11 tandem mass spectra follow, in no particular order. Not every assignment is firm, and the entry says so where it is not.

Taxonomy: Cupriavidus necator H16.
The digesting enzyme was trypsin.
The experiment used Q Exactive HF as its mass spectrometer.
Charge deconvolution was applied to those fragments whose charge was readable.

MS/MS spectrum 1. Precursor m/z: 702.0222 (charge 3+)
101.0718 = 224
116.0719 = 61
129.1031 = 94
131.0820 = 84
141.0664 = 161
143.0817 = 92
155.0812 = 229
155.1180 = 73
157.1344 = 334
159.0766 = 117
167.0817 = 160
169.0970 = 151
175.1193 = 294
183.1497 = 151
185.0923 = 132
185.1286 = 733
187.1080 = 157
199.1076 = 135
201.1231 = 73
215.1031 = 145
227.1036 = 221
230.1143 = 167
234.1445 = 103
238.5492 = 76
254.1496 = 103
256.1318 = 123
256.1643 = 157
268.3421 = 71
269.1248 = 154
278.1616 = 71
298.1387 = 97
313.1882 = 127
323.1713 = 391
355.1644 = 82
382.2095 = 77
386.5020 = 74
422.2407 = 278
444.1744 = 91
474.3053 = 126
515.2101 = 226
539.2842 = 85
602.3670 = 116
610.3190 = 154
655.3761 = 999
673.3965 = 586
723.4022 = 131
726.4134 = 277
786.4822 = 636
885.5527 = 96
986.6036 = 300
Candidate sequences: {"[Delta:H(2)C(2)]-TSDNAGDGTTTATVLAQSIVR": "85%", "something unlisted": "15%"}
Mass error: +0.2 ppm
Backbone bonds with an ion: 10 of 20
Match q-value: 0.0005
Fragment annotation:
| m/z | ion |
|---|---|
| 101.0718 | imm(Q) |
| 175.1193 | y1 |
| 187.1080 | a2 |
| 215.1031 | b2 |
| 313.1882 | int LAQ |
| 444.1744 | b4 |
| 474.3053 | y4 |
| 515.2101 | b5 |
| 602.3670 | y5 |
| 673.3965 | y6 |
| 786.4822 | y7 |
| 885.5527 | y8 |
| 986.6036 | y9 |

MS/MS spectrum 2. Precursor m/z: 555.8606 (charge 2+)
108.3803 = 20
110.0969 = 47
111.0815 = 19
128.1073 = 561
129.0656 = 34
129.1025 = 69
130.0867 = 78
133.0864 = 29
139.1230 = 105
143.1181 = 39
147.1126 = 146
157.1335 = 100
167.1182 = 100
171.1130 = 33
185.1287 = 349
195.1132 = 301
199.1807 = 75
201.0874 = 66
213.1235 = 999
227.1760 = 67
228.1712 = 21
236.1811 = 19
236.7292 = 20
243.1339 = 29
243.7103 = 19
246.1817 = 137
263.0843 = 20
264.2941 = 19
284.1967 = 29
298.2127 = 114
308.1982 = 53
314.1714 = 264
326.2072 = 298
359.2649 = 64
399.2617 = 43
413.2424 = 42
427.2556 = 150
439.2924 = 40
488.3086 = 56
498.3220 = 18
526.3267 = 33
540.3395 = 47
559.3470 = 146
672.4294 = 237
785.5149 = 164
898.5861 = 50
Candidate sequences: {"[Acetyl]-LGLILAEIVK": "85%", "something unlisted": "15%"}
Molecular formula: C53H95N11O14
Mass error: +0.6 ppm
Backbone bonds with an ion: 8 of 9
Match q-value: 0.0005
Fragment annotation:
| m/z | ion |
|---|---|
| 128.1073 | a1 |
| 129.1025 | y1-18 |
| 130.0867 | y1-17 |
| 143.1181 | int GL-28 |
| 147.1126 | y1 |
| 171.1130 | int GL |
| 185.1287 | a2 |
| 195.1132 | b2-18 |
| 199.1807 | int LI-28 |
| 201.0874 | int AE |
| 213.1235 | b2 |
| 227.1760 | int LI |
| 228.1712 | y2-18 |
| 243.1339 | int EI |
| 246.1817 | y2 |
| 284.1967 | int GLI |
| 298.2127 | a3 |
| 308.1982 | b3-18 |
| 314.1714 | int LAE |
| 326.2072 | b3 |
| 359.2649 | y3 |
| 413.2424 | int AEIV |
| 427.2556 | int ILAE |
| 439.2924 | b4 |
| 488.3086 | y4 |
| 559.3470 | y5 |
| 672.4294 | y6 |
| 785.5149 | y7 |

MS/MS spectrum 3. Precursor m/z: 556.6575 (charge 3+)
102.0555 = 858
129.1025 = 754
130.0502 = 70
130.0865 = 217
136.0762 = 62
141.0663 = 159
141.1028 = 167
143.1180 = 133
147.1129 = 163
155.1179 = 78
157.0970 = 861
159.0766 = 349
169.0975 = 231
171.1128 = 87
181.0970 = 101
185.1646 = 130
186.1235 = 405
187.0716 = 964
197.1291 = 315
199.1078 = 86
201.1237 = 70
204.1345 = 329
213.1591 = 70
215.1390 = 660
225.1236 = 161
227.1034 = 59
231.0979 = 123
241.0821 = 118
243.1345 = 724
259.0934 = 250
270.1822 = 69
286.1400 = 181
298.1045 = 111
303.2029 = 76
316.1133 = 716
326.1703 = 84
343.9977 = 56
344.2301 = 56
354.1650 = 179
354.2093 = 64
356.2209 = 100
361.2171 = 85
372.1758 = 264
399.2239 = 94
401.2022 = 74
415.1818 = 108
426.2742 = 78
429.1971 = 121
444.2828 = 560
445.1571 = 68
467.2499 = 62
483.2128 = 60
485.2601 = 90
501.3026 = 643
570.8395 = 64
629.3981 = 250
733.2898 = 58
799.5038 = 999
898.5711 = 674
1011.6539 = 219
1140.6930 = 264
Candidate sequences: {"VGEEIEIVGIK[Carbamidomethyl]PTVK": "70%", "something unlisted": "30%"}
Fragment annotation:
| m/z | ion |
|---|---|
| 102.0555 | imm(E) |
| 129.1025 | a2 |
| 130.0865 | y1-17 |
| 147.1129 | y1 |
| 157.0970 | b2 |
| 270.1822 | int IVG |
| 286.1400 | b3 |
| 298.1045 | int GEE-18 |
| 316.1133 | int GEE |
| 354.1650 | int EEI-18 |
| 356.2209 | int IEI |
| 372.1758 | int EEI |
| 399.2239 | int EIVG |
| 415.1818 | b4 |
| 426.2742 | y4-18 |
| 429.1971 | int GEEI |
| 444.2828 | y4 |
| 485.2601 | int EIEI |
| 629.3981 | y5 |
| 799.5038 | y7 |
| 898.5711 | y8 |
| 1011.6539 | y9 |
| 1140.6930 | y10 |

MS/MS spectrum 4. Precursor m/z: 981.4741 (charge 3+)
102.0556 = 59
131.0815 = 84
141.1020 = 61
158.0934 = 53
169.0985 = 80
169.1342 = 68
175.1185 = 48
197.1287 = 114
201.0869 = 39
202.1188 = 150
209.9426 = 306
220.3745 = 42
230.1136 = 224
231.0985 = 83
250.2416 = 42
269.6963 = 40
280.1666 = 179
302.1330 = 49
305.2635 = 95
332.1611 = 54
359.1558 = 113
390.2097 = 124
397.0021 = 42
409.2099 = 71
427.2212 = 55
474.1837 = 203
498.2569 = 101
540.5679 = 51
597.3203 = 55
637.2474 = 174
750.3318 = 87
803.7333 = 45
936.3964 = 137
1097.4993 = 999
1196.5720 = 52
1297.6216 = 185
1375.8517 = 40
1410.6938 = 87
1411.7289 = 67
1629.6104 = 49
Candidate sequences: {"[Carbamidomethyl]-TAEDYLGEPVTEAVITVPAYFNDSQR": "35%", "something unlisted": "65%"}
Fragment annotation:
| m/z | ion |
|---|---|
| 102.0556 | imm(E) |
| 131.0815 | a1 |
| 141.1020 | int PA-28 |
| 158.0934 | y1-17 |
| 169.0985 | int PA |
| 169.1342 | int PV-28 |
| 175.1185 | y1 |
| 197.1287 | int PV |
| 201.0869 | int AE |
| 202.1188 | a2 |
| 230.1136 | b2 |
| 231.0985 | int TE |
| 302.1330 | int TEA |
| 332.1611 | int PAY |
| 359.1558 | b3 |
| 390.2097 | y3 |
| 427.2212 | int EPVT |
| 474.1837 | b4 |
| 498.2569 | int PVTEA |
| 597.3203 | int PVTEAV |
| 637.2474 | b5 |
| 750.3318 | b6 |
| 936.3964 | b8 |
| 1097.4993 | y9 |
| 1196.5720 | y10 |
| 1297.6216 | y11 |
| 1410.6938 | y12 |

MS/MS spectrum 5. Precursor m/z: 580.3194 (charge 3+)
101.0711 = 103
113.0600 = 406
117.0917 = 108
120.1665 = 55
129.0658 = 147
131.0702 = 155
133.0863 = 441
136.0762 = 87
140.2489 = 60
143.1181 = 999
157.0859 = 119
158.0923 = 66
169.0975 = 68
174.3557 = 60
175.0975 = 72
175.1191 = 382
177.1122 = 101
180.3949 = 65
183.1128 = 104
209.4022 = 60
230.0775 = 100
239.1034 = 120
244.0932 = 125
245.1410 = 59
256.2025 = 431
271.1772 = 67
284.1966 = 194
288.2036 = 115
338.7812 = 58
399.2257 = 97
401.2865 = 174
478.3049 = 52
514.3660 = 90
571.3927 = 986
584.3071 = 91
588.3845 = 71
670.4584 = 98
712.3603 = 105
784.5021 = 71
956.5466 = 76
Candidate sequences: {"[Carbamidomethyl]-LLDQGQAGDNVGLLLR": "70%", "something unlisted": "30%"}
Fragment annotation:
| m/z | ion |
|---|---|
| 101.0711 | imm(Q) |
| 129.0658 | int AG |
| 143.1181 | a1 |
| 158.0923 | y1-17 |
| 175.1191 | y1 |
| 230.0775 | int DN |
| 244.0932 | int DQ |
| 256.2025 | a2 |
| 271.1772 | y2-17 |
| 284.1966 | b2 |
| 288.2036 | y2 |
| 399.2257 | b3 |
| 401.2865 | y3 |
| 514.3660 | y4 |
| 571.3927 | y5 |
| 584.3071 | b5 |
| 670.4584 | y6 |
| 712.3603 | b6 |
| 784.5021 | y7 |
| 956.5466 | y9 |

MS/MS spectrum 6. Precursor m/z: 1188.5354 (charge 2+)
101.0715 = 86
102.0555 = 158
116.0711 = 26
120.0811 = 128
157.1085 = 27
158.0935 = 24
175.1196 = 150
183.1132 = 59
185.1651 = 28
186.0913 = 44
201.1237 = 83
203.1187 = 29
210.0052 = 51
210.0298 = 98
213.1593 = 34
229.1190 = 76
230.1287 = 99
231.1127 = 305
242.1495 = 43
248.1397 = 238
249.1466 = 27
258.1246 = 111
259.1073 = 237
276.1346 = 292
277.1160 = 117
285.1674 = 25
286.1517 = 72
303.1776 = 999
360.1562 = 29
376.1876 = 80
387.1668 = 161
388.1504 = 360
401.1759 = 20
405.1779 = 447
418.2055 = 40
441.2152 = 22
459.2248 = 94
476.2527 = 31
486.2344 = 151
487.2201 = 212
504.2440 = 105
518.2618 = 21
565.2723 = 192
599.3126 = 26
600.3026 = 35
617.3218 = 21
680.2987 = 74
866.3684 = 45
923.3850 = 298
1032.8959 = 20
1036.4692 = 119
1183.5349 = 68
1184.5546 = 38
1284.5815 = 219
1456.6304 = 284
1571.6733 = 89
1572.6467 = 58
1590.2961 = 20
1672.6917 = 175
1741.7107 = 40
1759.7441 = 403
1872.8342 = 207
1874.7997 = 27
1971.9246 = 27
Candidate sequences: {"QFEVLSTN[Deamidated]GDTFLGGEDFDQR": "99%"}
Molecular formula: C103H150N26O39
Mass error: +0.4 ppm
Backbone bonds with an ion: 17 of 20
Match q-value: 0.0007
Fragment annotation:
| m/z | ion |
|---|---|
| 101.0715 | a1 |
| 102.0555 | imm(E) |
| 120.0811 | imm(F) |
| 157.1085 | y1-18 |
| 158.0935 | y1-17 |
| 175.1196 | y1 |
| 183.1132 | int LS-18 |
| 185.1651 | int VL-28 |
| 201.1237 | int LS |
| 213.1593 | int VL |
| 229.1190 | int EV |
| 248.1397 | a2 |
| 258.1246 | b2-18 |
| 259.1073 | b2-17 |
| 276.1346 | b2 |
| 277.1160 | int FE |
| 285.1674 | y2-18 |
| 286.1517 | y2-17 |
| 303.1776 | y2 |
| 376.1876 | int FEV |
| 387.1668 | b3-18 |
| 388.1504 | b3-17 |
| 401.1759 | y3-17 |
| 405.1779 | b3 |
| 418.2055 | y3 |
| 476.2527 | a4 |
| 486.2344 | b4-18 |
| 487.2201 | b4-17 |
| 504.2440 | b4 |
| 565.2723 | y4 |
| 599.3126 | b5-18 |
| 600.3026 | b5-17 |
| 617.3218 | b5 |
| 680.2987 | y5 |
| 866.3684 | y7 |
| 923.3850 | y8 |
| 1036.4692 | y9 |
| 1183.5349 | y10 |
| 1284.5815 | y11 |
| 1456.6304 | y13 |
| 1571.6733 | y14 |
| 1672.6917 | y15 |
| 1741.7107 | y16-18 |
| 1759.7441 | y16 |
| 1872.8342 | y17 |

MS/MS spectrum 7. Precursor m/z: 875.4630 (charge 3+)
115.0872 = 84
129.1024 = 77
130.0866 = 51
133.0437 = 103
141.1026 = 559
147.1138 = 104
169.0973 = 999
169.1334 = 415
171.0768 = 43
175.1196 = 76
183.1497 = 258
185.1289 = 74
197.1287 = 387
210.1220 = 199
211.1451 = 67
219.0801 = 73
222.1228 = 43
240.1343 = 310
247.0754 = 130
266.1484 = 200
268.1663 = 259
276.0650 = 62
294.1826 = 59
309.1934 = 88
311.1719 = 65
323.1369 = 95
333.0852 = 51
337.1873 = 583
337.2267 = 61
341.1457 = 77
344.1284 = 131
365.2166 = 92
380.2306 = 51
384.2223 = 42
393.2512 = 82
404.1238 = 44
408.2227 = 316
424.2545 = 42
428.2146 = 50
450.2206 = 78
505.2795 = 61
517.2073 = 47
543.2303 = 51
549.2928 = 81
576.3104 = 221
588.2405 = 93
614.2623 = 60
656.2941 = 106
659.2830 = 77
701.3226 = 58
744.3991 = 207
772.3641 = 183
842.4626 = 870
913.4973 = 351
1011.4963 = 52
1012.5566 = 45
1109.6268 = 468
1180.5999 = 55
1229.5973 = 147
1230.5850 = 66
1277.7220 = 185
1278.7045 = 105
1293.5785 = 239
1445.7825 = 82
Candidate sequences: {"ALC[Carbamidomethyl]DGALAPAAPAPAPAPVAPPVVSSEK": "99%"}
Molecular formula: C117H190N30O36S
Mass error: -0.3 ppm
Backbone bonds with an ion: 15 of 27
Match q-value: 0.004
Fragment annotation:
| m/z | ion |
|---|---|
| 129.1024 | y1-18 |
| 130.0866 | y1-17 |
| 133.0437 | imm(C(cam)) |
| 147.1138 | y1 |
| 185.1289 | b2 |
| 240.1343 | int APA |
| 266.1484 | int PAP |
| 268.1663 | int APV |
| 294.1826 | int PPV |
| 311.1719 | int APAA |
| 333.0852 | int C[Carbamidomethyl]DG |
| 337.1873 | int PAAP |
| 365.2166 | int PAPV |
| 393.2512 | int PPVV |
| 404.1238 | int C[Carbamidomethyl]DGA |
| 408.2227 | int PAAPA |
| 450.2206 | y4 |
| 505.2795 | int PAAPAP |
| 517.2073 | b5 |
| 549.2928 | y5 |
| 588.2405 | b6 |
| 701.3226 | b7 |
| 772.3641 | b8 |
| 842.4626 | y8 |
| 913.4973 | y9 |
| 1011.4963 | b11 |
| 1012.5566 | y10 |
| 1109.6268 | y11 |
| 1277.7220 | y13 |
| 1445.7825 | y15 |

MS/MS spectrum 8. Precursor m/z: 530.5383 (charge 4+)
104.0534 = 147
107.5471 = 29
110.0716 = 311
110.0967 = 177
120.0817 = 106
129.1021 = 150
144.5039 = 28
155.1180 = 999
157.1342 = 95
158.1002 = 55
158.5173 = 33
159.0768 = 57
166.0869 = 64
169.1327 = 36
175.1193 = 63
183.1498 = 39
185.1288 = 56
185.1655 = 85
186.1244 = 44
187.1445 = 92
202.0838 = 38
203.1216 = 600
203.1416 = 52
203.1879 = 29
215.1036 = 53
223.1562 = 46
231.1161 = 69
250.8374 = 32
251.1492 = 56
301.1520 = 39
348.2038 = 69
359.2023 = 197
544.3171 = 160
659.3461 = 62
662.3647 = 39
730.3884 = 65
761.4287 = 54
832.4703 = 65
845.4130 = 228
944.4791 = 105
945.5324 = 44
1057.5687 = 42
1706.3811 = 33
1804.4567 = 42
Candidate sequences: {"VMPLHISNVALVDAN[Deamidated]GKPSR": "90%"}
Molecular formula: C92H155N27O28S
Mass error: -0.7 ppm
Backbone bonds with an ion: 9 of 19
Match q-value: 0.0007
Fragment annotation:
| m/z | ion |
|---|---|
| 104.0534 | imm(M) |
| 110.0716 | imm(H) |
| 157.1342 | int AL-28 |
| 175.1193 | y1 |
| 185.1288 | int AL |
| 186.1244 | int GK |
| 202.0838 | int SN |
| 203.1216 | a2 |
| 215.1036 | int VD |
| 223.1562 | int LH-28 |
| 231.1161 | b2 |
| 251.1492 | int LH |
| 301.1520 | int SNV |
| 348.2038 | int PLH |
| 359.2023 | y3 |
| 544.3171 | y5 |
| 659.3461 | y6 |
| 662.3647 | y13-18(2+) |
| 730.3884 | y7 |
| 845.4130 | y8 |
| 944.4791 | y9 |
| 1057.5687 | y10 |

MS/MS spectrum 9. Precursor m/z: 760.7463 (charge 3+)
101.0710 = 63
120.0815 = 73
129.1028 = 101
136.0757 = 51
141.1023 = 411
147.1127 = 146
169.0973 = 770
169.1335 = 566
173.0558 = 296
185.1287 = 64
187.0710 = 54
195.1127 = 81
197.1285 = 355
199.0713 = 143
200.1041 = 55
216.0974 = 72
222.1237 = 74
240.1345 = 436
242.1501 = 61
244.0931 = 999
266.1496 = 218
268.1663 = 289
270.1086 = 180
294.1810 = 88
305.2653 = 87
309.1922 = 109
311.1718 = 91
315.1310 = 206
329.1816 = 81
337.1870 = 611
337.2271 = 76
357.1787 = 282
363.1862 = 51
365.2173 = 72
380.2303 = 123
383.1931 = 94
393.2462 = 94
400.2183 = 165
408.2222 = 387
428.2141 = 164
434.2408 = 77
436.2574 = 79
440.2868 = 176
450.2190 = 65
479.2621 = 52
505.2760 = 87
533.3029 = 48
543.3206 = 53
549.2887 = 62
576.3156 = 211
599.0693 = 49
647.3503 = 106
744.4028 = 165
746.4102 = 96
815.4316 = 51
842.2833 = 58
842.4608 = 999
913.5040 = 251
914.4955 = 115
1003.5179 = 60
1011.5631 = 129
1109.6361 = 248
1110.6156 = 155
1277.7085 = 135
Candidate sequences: {"DGALAPAAPAPAPAPVAPPVVSSEK": "99%"}
Molecular formula: C103H166N26O32
Mass error: +0.4 ppm
Backbone bonds with an ion: 11 of 24
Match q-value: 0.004
Fragment annotation:
| m/z | ion |
|---|---|
| 129.1028 | y1-18 |
| 147.1127 | y1 |
| 173.0558 | b2 |
| 216.0974 | a3 |
| 240.1345 | int APA |
| 242.1501 | int GAL |
| 244.0931 | b3 |
| 266.1496 | int PAP |
| 268.1663 | int APV |
| 294.1810 | int PPV |
| 311.1718 | int APAA |
| 329.1816 | a4 |
| 337.1870 | int PAAP |
| 357.1787 | b4 |
| 363.1862 | y3 |
| 365.2173 | int PAPV |
| 400.2183 | a5 |
| 408.2222 | int PAAPA |
| 428.2141 | b5 |
| 434.2408 | int PAPAP |
| 436.2574 | int PAPVA |
| 450.2190 | y4 |
| 505.2760 | int PAAPAP |
| 549.2887 | y5 |
| 842.4608 | y8 |
| 913.5040 | y9 |
| 1003.5179 | b12 |
| 1277.7085 | y13 |

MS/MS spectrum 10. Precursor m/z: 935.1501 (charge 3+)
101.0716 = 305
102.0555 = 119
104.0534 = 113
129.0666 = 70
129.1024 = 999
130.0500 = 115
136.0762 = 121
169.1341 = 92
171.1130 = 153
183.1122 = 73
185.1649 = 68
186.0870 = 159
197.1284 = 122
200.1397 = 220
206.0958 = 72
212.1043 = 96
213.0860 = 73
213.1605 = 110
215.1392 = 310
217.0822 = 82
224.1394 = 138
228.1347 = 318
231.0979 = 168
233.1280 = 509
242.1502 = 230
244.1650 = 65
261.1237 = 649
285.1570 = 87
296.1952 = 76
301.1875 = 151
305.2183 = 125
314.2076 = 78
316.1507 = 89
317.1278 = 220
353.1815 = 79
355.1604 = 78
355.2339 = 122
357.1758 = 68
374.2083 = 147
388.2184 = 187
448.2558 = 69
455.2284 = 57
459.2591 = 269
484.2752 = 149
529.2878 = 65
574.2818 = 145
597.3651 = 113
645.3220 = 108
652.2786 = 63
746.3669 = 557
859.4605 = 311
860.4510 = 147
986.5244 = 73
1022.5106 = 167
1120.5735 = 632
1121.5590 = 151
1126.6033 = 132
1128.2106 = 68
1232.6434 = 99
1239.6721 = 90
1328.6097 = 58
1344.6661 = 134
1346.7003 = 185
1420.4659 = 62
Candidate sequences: {"[Acetyl]-AKIELSSSQQTEINLPYITADASGPK": "70%", "AK[Acetyl]IELSSSQQTEINLPYITADASGPK": "15%", "something unlisted": "15%"}
Localization is not certain.
Fragment annotation (best match):
| m/z | ion |
|---|---|
| 101.0716 | imm(Q) |
| 102.0555 | imm(E) |
| 129.1024 | y1-18 |
| 136.0762 | imm(Y) |
| 224.1394 | b2-18 |
| 242.1502 | b2 |
| 244.1650 | y2 |
| 301.1875 | y3 |
| 355.2339 | b3 |
| 357.1758 | int EIN |
| 374.2083 | int LPY |
| 388.2184 | y4 |
| 459.2591 | y5 |
| 484.2752 | b4 |
| 574.2818 | y6 |
| 597.3651 | b5 |
| 645.3220 | y7 |
| 746.3669 | y8 |
| 859.4605 | y9 |
| 986.5244 | b9 |
| 1022.5106 | y10 |
| 1232.6434 | y12 |
| 1344.6661 | b12 |
| 1346.7003 | y13 |

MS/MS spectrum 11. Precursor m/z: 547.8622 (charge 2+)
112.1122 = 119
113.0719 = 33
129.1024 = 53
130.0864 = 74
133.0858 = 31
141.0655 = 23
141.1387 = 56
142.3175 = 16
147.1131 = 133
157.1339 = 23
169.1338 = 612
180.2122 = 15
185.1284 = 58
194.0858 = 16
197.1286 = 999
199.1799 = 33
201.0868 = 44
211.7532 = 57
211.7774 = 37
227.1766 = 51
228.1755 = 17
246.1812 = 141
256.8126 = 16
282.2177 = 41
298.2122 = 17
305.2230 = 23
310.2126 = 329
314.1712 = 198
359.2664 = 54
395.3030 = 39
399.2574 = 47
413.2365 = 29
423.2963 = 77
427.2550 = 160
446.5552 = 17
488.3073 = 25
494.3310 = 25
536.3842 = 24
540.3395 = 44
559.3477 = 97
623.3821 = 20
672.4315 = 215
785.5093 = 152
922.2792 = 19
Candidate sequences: {"[Delta:H(2)C(2)]-LGLILAEIVK": "90%"}
Mass error: -1.1 ppm
Backbone bonds with an ion: 8 of 9
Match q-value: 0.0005
Fragment annotation:
| m/z | ion |
|---|---|
| 112.1122 | a1 |
| 129.1024 | y1-18 |
| 130.0864 | y1-17 |
| 147.1131 | y1 |
| 157.1339 | int LA-28 |
| 169.1338 | a2 |
| 185.1284 | int LA |
| 197.1286 | b2 |
| 199.1799 | int LI-28 |
| 201.0868 | int AE |
| 227.1766 | int LI |
| 246.1812 | y2 |
| 282.2177 | a3 |
| 298.2122 | int ILA |
| 310.2126 | b3 |
| 314.1712 | int LAE |
| 359.2664 | y3 |
| 395.3030 | a4 |
| 413.2365 | int AEIV |
| 423.2963 | b4 |
| 427.2550 | int ILAE |
| 488.3073 | y4 |
| 536.3842 | b5 |
| 559.3477 | y5 |
| 672.4315 | y6 |
| 785.5093 | y7 |